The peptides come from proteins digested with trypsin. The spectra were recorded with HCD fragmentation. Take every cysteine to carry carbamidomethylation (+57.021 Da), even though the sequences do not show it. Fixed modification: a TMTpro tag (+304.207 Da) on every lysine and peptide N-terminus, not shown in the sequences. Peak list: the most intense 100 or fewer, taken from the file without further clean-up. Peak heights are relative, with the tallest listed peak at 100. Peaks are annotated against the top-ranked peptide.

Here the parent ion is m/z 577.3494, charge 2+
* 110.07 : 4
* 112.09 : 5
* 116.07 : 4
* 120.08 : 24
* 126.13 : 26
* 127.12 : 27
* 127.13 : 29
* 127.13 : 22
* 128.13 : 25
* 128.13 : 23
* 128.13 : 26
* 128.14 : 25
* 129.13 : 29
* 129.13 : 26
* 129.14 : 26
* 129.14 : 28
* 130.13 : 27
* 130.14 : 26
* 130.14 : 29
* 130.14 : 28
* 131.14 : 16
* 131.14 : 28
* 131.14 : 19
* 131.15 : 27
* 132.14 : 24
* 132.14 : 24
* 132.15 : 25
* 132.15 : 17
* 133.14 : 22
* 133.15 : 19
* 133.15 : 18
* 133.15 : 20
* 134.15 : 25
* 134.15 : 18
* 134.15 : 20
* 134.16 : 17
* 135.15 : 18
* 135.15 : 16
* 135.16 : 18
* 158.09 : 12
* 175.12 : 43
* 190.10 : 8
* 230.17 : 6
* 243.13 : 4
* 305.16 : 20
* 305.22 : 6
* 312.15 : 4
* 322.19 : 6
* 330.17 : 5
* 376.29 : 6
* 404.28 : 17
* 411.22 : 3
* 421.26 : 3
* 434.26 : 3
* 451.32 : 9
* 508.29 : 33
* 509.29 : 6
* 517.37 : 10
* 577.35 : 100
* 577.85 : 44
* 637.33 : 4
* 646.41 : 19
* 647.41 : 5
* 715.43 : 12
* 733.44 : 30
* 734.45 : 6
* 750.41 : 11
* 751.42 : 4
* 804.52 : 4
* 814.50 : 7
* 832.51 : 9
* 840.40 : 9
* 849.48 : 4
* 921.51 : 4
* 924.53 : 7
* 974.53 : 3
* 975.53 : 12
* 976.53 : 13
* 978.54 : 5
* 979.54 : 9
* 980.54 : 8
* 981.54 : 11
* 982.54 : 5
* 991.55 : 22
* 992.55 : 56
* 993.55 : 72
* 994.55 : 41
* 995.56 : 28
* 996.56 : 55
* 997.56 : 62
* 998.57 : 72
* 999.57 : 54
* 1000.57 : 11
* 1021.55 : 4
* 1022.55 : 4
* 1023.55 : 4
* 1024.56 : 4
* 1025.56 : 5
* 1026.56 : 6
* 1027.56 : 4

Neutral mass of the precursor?
The neutral mass is 1152.684 Da, from (m/z − 1.00728) × 2.

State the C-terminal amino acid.
Arginine (R)

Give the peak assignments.
175.12 [y1], 322.19 [y2], 421.26 [y3], 508.29 [y4], 637.33 [y5], 750.41 [y6], 404.28 [b1], 517.37 [b2], 646.41 [b3], 733.44 [b4], 832.51 [b5], 158.09 [y1-NH3], 305.16 [y2-NH3], 715.43 [b4-H2O], 814.50 [b5-H2O], 376.29 [a1], 804.52 [a5], 577.35 [precursor(2+)], 312.15 [LES-H2O internal], 330.17 [LES internal], 112.09 [imm(R-NH3)], 120.08 [imm(F)], 305.22 [whole tag], 126.13 [reporter], 127.12 [reporter], 127.13 [reporter], 127.13 [reporter], 128.13 [reporter], 128.13 [reporter], 128.13 [reporter], 128.14 [reporter], 129.13 [reporter], 129.13 [reporter], 129.14 [reporter], 129.14 [reporter], 130.13 [reporter], 130.14 [reporter], 130.14 [reporter], 130.14 [reporter], 131.14 [reporter], 131.14 [reporter], 131.14 [reporter], 131.15 [reporter], 132.14 [reporter], 132.14 [reporter], 132.15 [reporter], 132.15 [reporter], 133.14 [reporter], 133.15 [reporter], 133.15 [reporter], 133.15 [reporter], 134.15 [reporter], 134.15 [reporter], 134.15 [reporter], 134.16 [reporter], 135.15 [reporter], 135.15 [reporter], 135.16 [reporter], 509.29 [y4 isotope], 577.85 [precursor(2+) isotope], 647.41 [b3 isotope], 734.45 [b4 isotope], 751.42 [y6 isotope]

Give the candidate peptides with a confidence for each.
#1 VLESVFR (secure, 99%)

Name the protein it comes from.
Polycomb group RING finger protein 6 (PCGF6, Q9BYE7), residues 240 to 246.

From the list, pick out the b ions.
b1, b2, b3, b4 and b5.